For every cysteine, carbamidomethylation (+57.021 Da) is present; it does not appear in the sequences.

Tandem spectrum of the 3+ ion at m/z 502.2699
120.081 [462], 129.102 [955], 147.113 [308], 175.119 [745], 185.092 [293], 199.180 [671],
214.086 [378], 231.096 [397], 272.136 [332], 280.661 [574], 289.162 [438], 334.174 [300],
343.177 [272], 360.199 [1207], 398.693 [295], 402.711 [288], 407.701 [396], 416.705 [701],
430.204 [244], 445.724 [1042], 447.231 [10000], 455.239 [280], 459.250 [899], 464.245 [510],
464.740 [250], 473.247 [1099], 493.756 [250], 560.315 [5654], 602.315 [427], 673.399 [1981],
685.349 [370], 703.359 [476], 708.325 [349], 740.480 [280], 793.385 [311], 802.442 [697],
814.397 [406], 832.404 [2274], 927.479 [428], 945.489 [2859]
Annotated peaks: 175.119 -> y1 +R | 289.162 -> y2 +N | 360.199 -> y3 +A | 447.231 -> y4 +S | 560.315 -> y5 +I | 280.661 -> y5^2+ | 673.399 -> y6 +L | 802.442 -> y7 +E | 129.102 -> b2^2+ +KK | 602.315 -> b5 +DET | 703.359 -> b6 +T | 832.404 -> b7 +E | 416.705 -> b7^2+ | 945.489 -> b8 +L | 473.247 -> b8^2+ | 272.136 -> y2-NH3 | 430.204 -> y4-NH3 | 685.349 -> b6-H2O | 814.397 -> b7-H2O | 407.701 -> b7-H2O^2+ | 927.479 -> b8-H2O | 464.245 -> b8-H2O^2+ | 464.740 -> b8-NH3^2+ | 231.096 -> int. ET
Interpretation: KKDETTELISANR (confidence 0.99)
Intensity explained: 83%
Backbone bonds with an ion: 9 of 12
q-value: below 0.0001

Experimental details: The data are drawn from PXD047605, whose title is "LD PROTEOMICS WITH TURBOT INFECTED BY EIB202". Sample source (organism): Scophthalmus maximus. Experimental condition: material: liver lipid droplets; time: 48 hours post-injection; treatment: PBS injection (control). The peptides come from proteins digested with trypsin. How were the spectra acquired? On Q Exactive HF, using HCD.